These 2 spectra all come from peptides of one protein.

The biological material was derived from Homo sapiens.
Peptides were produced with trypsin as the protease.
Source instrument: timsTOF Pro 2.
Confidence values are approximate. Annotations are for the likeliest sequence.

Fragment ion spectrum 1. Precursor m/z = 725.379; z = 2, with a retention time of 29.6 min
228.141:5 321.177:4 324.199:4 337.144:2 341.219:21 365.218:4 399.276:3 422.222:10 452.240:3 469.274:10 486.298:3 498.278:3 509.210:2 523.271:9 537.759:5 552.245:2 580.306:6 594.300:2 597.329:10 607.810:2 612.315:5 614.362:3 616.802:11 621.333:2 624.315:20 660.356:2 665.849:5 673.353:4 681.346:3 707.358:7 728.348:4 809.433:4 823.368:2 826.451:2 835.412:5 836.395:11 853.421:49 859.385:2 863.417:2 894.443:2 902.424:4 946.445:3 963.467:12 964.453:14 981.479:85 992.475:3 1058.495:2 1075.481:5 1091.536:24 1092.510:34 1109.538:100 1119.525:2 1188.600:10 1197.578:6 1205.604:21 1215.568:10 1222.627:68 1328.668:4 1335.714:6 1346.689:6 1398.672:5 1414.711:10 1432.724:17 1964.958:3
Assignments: 321.177 = y3; 422.222 = y4; 523.271 = y5; 624.315 = y6; 853.421 = y8; 981.479 = y9; 1109.538 = y10; 1222.627 = y11; 1335.714 = y12; 341.219 = b3; 469.274 = b4; 597.329 = b5; 826.451 = b7; 707.358 = y7-18; 835.412 = y8-18; 836.395 = y8-17; 963.467 = y9-18; 964.453 = y9-17; 1091.536 = y10-18; 1092.510 = y10-17; 1205.604 = y11-17; 580.306 = b5-17
Peptide matches:
#1 NLLQQQTTTTSSK 99%

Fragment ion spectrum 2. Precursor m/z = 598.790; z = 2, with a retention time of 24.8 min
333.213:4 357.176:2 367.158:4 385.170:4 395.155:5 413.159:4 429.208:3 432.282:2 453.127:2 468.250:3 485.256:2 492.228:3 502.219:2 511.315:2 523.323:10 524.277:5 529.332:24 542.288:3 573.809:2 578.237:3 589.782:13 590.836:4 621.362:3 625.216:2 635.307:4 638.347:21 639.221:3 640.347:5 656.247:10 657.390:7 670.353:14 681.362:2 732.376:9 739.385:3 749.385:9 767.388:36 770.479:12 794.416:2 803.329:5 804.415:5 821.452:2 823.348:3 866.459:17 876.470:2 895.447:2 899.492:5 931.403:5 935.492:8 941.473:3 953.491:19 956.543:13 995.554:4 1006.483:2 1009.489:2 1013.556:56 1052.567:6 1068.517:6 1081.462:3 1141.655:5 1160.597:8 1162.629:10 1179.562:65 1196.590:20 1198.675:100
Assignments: 523.323 = y4; 638.347 = y5; 767.388 = y6; 866.459 = y7; 953.491 = y8; 1068.517 = y9; 749.385 = y6-18; 656.247 = b6-18; 589.782 = p-18^2
Peptide matches:
#1 QDSVEDFKTK 99%

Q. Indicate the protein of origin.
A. Keratin, type II cytoskeletal 4 (KRT4, P19013).

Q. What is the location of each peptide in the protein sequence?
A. NLLQQQTTTTSSK (170-182), QDSVEDFKTK (217-226).

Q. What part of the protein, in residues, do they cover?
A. covered=23; length=520 residues; coverage=4%